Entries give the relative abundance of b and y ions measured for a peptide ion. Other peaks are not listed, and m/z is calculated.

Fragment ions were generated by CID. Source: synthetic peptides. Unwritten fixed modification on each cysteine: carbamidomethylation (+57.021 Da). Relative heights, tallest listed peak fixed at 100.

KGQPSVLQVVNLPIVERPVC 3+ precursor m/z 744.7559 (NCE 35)
(266.139,1) y4++
(278.117,1) y2+
(299.171,1) b6++
(314.182,1) b3+
(355.713,1) b7++
(375.170,10) y3+
(380.195,1) y6++
(411.235,1) b4+
(419.743,1) b8++
(469.277,5) b9++
(485.263,29) y8++
(498.267,1) b5+
(518.811,7) b10++
(531.271,10) y4+
(541.805,8) y9++
(575.833,14) b11++
(597.336,2) b6+
(598.826,2) y10++
(632.375,100) b12++
(648.361,2) y11++
(660.313,12) y5+
(680.901,4) b13++
(697.895,1) y12++
(710.420,2) b7+
(737.443,1) b14++
(759.382,16) y6+
(786.977,13) b15++
(818.466,1) y14++
(838.478,4) b8+
(851.499,15) b16++
(868.000,1) y15++
(872.466,5) y7+
(929.549,53) b17++
(937.547,5) b9+
(960.043,1) y17++
(969.519,71) y8+
(978.075,1) b18++
(1027.610,11) b19++
(1036.615,4) b10+
(1052.583,1) y19++
(1082.603,2) y9+
(1150.658,3) b11+
(1196.646,5) y10+
(1263.742,14) b12+
(1295.714,1) y11+
(1360.795,1) b13+
(1394.782,1) y12+
(1473.879,1) b14+
(1701.990,1) b16+

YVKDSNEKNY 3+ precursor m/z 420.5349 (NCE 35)
(182.081,9) y1+
(253.634,1) b4++
(263.139,15) b2+
(277.134,1) y4++
(296.124,2) y2+
(297.150,1) b5++
(334.156,1) y5++
(354.172,2) b6++
(377.672,1) y6++
(391.234,1) b3+
(424.219,1) y3+
(435.185,1) y7++
(482.740,6) b8++
(499.233,100) y8++
(506.261,1) b4+
(539.762,31) b9++
(548.767,16) y9++
(553.262,9) y4+
(593.293,1) b5+
(667.305,1) y5+
(707.336,1) b6+
(754.337,1) y6+
(836.378,1) b7+
(869.364,1) y7+
(964.473,1) b8+

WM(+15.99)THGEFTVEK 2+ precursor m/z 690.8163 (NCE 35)
(276.155,13) y2+
(312.174,1) y5++
(315.129,1) b5++
(334.122,20) b2+
(375.224,8) y3+
(405.206,1) y7++
(435.170,9) b3+
(453.184,1) b7++
(473.735,8) y8++
(476.271,11) y4+
(524.259,22) y9++
(553.242,3) b9++
(572.229,14) b4+
(597.777,22) y10++
(617.763,8) b10++
(623.340,19) y5+
(629.250,7) b5+
(752.383,8) y6+
(758.293,11) b6+
(809.404,54) y7+
(905.361,9) b7+
(946.463,43) y8+
(1006.409,8) b8+
(1047.510,100) y9+
(1105.477,21) b9+
(1194.546,4) y10+
(1234.520,26) b10+

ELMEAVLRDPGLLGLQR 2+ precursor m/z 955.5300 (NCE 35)
(303.178,1) y2+
(374.174,1) b3+
(416.262,1) y3+
(427.266,1) y8++
(473.283,1) y4+
(529.271,1) b9++
(574.254,1) b5+
(586.367,1) y5+
(619.372,1) y11++
(668.907,1) y12++
(673.323,1) b6+
(699.451,1) y6+
(704.425,4) y13++
(719.392,1) b13++
(747.903,1) b14++
(756.473,1) y7+
(786.407,1) b7+
(804.445,1) b15++
(834.467,1) y15++
(853.525,100) y8+
(868.474,1) b16++
(891.009,11) y16++
(942.508,3) b8+
(968.552,2) y9+
(1057.535,80) b9+
(1124.653,1) y10+
(1154.587,1) b10+
(1211.609,1) b11+
(1237.738,1) y11+
(1324.693,1) b12+
(1336.806,1) y12+
(1407.843,1) y13+
(1437.777,2) b13+
(1494.798,1) b14+
(1536.886,1) y14+
(1607.883,1) b15+
(1667.926,1) y15+
(1735.941,2) b16+
(1781.010,1) y16+

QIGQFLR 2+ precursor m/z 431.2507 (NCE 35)
(175.119,63) y1+
(242.150,20) b2+
(282.169,9) y4++
(288.203,55) y2+
(299.171,21) b3+
(310.679,24) y5++
(367.221,1) y6++
(435.271,100) y3+
(563.330,5) y4+
(574.298,1) b5+
(620.352,85) y5+
(687.382,3) b6+
(733.436,2) y6+

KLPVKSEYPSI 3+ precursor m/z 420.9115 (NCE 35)
(132.102,9) y1+
(170.123,1) b3++
(219.134,3) y2+
(242.186,5) b2+
(283.705,1) b5++
(316.187,8) y3+
(327.221,16) b6++
(339.239,3) b3+
(391.742,6) b7++
(412.213,24) y7++
(438.307,4) b4+
(473.274,24) b8++
(479.250,3) y4+
(510.274,2) y9++
(521.800,17) b9++
(565.316,100) b10++
(608.293,1) y5+
(653.434,1) b6+
(695.325,1) y6+
(823.420,1) y7+
(945.540,1) b8+
(1019.541,1) y9+

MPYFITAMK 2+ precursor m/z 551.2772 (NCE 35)
(229.101,6) b2+
(278.153,2) y2+
(282.165,1) y5++
(349.190,4) y3+
(392.164,16) b3+
(437.231,22) y7++
(450.238,13) y4+
(485.757,100) y8++
(539.232,6) b4+
(563.322,15) y5+
(652.316,4) b5+
(710.391,17) y6+
(753.364,2) b6+
(824.401,2) b7+
(873.454,33) y7+
(955.442,3) b8+
(970.507,39) y8+